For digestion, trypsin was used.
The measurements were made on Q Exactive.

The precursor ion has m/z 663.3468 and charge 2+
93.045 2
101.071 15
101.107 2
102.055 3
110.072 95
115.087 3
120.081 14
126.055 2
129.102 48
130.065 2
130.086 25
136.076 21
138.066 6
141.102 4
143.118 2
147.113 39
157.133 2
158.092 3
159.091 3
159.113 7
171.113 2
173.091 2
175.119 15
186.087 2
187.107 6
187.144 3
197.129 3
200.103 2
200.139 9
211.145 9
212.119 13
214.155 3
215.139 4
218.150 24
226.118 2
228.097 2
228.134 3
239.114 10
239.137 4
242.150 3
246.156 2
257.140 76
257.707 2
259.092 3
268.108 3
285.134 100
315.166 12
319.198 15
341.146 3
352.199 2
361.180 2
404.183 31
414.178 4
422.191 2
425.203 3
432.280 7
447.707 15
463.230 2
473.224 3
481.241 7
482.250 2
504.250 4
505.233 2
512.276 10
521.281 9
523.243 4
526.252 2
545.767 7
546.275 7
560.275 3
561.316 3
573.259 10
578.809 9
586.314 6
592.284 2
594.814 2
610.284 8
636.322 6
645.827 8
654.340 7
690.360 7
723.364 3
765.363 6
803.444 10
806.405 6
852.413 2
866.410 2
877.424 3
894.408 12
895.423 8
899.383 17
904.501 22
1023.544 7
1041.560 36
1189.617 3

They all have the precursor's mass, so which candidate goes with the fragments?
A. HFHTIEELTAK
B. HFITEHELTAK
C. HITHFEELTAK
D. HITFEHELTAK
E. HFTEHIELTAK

The answer is A. Match counts for b and y ions: 19 for A, 13 for B, 13 for C, 11 for D and 13 for E.

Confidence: very high, 99%
What each peak is: 101.107 (imm. K), 102.055 (imm. E), 110.072 (imm. H), 120.081 (imm. F), 129.102 (y1-H2O), 130.086 (y1-NH3), 147.113 (y1), 173.091 (int. TA), 187.144 (int. TI-CO), 197.129 (int. TI-H2O), 200.139 (y2-H2O), 215.139 (int. TI), 218.150 (y2), 239.114 (int. HT), 257.140 (a2), 259.092 (int. EE), 285.134 (b2), 319.198 (y3), 352.199 (int. HTI), 404.183 (b3-H2O), 422.191 (b3), 432.280 (y4), 447.707 (b7^2+), 473.224 (int. TIEE), 481.241 (int. HTIE), 504.250 (b8^2+), 505.233 (b4-H2O), 512.276 (y9-H2O^2+), 521.281 (y9^2+), 523.243 (b4), 545.767 (b9-H2O^2+), 561.316 (y5), 594.814 (y10^2+), 636.322 (b5), 654.340 (p-H2O^2+), 690.360 (y6), 765.363 (b6), 803.444 (y7), 866.410 (a7), 894.408 (b7), 904.501 (y8), 1023.544 (y9-H2O), 1041.560 (y9)